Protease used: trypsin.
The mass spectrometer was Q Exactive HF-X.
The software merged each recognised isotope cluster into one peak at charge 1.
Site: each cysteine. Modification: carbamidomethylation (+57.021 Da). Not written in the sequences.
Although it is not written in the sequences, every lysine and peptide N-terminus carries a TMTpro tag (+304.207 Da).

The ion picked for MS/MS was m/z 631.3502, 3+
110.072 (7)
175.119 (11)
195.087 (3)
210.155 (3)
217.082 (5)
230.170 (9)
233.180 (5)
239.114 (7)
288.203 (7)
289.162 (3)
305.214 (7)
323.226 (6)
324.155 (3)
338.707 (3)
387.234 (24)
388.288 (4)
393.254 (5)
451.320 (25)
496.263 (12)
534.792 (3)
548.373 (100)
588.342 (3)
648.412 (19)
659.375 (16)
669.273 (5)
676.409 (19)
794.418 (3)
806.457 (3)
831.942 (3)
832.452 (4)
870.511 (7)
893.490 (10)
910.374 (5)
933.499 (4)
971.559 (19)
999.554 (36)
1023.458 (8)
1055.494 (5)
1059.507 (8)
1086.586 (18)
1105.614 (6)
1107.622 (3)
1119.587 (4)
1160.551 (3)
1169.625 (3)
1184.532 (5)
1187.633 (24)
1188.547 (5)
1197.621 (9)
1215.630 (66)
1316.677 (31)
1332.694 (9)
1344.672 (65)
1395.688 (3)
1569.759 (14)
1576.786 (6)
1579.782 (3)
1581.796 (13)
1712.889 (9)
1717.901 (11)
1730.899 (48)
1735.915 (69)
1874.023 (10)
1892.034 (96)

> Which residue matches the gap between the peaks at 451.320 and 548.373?
The spacing of 97.053 matches proline (P), whose residue mass is 97.053.

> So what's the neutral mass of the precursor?
From (m/z − 1.00728) × 3 we get 1891.029 Da.

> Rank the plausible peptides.
RGSAPPESEEPK
Confidence in the match: firm, 99%

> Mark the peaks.
217.082 is int ES, 305.214 is whole tag, 324.155 is int PPE, 338.707 is b4++, 387.234 is b5++, 451.320 is y1, 534.792 is b8-H2O++, 548.373 is y2, 588.342 is b3-NH3, 648.412 is a4, 659.375 is b4-NH3, 669.273 is int PPESEE, 676.409 is b4, 806.457 is y4, 870.511 is b6, 893.490 is y5, 971.559 is a7, 999.554 is b7, 1086.586 is b8, 1119.587 is y7, 1187.633 is a9, 1197.621 is b9-H2O, 1215.630 is b9, 1316.677 is a10, 1344.672 is b10, 1892.034 is parent

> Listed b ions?
b4, b5, b6, b7, b8, b9 and b10.

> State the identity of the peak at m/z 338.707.
m/z 338.707 is assigned as b4++, that is, the first 4 residues (RGSA), charge 2+.